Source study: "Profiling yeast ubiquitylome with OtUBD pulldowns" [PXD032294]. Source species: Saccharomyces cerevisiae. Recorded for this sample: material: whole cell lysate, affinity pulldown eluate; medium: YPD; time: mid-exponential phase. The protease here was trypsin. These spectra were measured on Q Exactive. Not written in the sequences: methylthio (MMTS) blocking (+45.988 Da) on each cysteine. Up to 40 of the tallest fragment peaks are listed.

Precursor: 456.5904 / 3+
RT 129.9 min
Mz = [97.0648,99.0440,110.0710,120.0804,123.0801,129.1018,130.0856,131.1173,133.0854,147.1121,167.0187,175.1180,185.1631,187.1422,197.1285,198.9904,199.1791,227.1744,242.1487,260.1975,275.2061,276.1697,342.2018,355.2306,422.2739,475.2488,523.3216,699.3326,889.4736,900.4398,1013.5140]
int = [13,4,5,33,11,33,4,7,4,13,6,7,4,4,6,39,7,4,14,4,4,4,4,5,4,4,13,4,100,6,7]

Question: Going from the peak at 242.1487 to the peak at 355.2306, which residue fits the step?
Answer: The distance between the peaks is 113.0819, which fits the residue mass of leucine or isoleucine (L/I), 113.0841.

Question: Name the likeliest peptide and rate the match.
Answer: LQILDFDTFKK
How sure: 99%

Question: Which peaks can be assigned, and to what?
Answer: 120.0804 is immonium F; 129.1018 is y1-H2O; 130.0856 is y1-NH3; 147.1121 is y1; 242.1487 is b2; 275.2061 is y2; 342.2018 is internal-ILD; 355.2306 is b3; 422.2739 is y3; 523.3216 is y4; 900.4398 is y7

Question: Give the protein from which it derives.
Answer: NET1-associated nuclear protein 1 (NAN1, Q02931), residues 630 to 640.

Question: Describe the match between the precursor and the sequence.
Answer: Theoretical m/z 456.5905; mass error -0.2 ppm.